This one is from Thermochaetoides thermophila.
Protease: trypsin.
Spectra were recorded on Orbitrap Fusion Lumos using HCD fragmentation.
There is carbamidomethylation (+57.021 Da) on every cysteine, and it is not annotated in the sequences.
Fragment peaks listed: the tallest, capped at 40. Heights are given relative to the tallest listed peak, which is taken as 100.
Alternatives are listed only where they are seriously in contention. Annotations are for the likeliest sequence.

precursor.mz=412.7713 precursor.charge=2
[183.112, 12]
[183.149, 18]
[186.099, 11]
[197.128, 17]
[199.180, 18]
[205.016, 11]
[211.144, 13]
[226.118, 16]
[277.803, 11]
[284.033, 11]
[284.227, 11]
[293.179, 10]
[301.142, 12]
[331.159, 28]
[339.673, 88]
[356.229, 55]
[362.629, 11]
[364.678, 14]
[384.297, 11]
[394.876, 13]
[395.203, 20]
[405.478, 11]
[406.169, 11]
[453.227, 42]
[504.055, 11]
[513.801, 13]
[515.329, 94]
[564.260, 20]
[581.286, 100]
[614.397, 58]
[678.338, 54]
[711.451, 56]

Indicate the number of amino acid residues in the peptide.
The peptide is 7 residues long.

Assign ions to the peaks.
515.329 -> y4+, 614.397 -> y5+ +V, 711.451 -> y6+ +P, 356.229 -> y6++, 211.144 -> b2+ +IP, 183.149 -> a2+

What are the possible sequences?
IPVNLLR
How sure: 85%
Runners-up: something else [15%]